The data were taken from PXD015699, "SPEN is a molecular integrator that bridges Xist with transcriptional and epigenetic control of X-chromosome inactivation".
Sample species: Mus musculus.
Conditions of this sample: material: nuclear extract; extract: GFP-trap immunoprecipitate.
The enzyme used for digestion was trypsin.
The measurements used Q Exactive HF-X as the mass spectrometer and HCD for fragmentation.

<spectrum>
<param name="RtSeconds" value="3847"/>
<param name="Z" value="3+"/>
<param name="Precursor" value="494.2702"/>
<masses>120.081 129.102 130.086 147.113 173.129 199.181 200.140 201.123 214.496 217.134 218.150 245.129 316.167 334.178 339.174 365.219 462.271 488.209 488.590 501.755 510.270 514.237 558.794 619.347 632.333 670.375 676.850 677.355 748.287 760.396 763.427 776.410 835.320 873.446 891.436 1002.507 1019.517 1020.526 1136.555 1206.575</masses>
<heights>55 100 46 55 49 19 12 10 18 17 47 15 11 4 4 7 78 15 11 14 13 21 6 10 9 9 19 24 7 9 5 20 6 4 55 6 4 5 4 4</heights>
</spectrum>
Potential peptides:
* KDFFRLPDPFAK, almost certain, 99%
Chemical formula: C72H105N17O17
Theoretical neutral mass: 1479.7874 Da
Precursor error: +0.9 ppm
Bond coverage: 6 of 11
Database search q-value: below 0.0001
Neutral mass: 1479.789 Da
Order not fixed by the main ion series: F3-D8
Labelled peaks:
y1	147.113
y2	218.150
y3	365.219
y4	462.271
y10(2+)	619.347
y11(2+)	676.850
b8	1019.517
b8(2+)	510.270
b9(2+)	558.794
b10(2+)	632.333
y1-18	129.102
y1-17	130.086
y2-18	200.140
y2-17	201.123
b5-17(2+)	339.174
b8-17	1002.507
b8-17(2+)	501.755
prec-17(3+)	488.590
internal PF-28	217.134
internal PF	245.129
internal PFA	316.167
imm F	120.081
y11(2+) iso1	677.355
b8 iso1	1020.526